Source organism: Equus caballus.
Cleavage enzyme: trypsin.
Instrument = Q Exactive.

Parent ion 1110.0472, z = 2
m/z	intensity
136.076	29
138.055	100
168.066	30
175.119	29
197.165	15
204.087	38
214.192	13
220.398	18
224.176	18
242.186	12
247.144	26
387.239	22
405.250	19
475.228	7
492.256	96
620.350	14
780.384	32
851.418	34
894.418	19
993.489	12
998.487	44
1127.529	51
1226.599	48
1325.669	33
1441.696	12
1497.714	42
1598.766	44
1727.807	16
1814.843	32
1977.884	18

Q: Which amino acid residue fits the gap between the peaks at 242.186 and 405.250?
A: That is a gap of 163.064, so it matches tyrosine (Y) (residue mass 163.063).

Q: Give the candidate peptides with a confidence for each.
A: KLYSETGDVVEFAC[Carbamidomethyl]KPGYR
Estimated probability: 99%

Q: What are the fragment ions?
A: immonium Y at 136.076; y1+ at 175.119; a2+ at 214.192; b2-H2O+ at 224.176; b2+ at 242.186; b3-H2O+ at 387.239; b3+ at 405.250; y4-NH3+ at 475.228; y4+ at 492.256; y5+ at 620.350; y6+ at 780.384; y7+ at 851.418; b8+ at 894.418; b9+ at 993.489; y8+ at 998.487; y9+ at 1127.529; y10+ at 1226.599; y11+ at 1325.669; y13+ at 1497.714; y14+ at 1598.766; y16+ at 1814.843; y17+ at 1977.884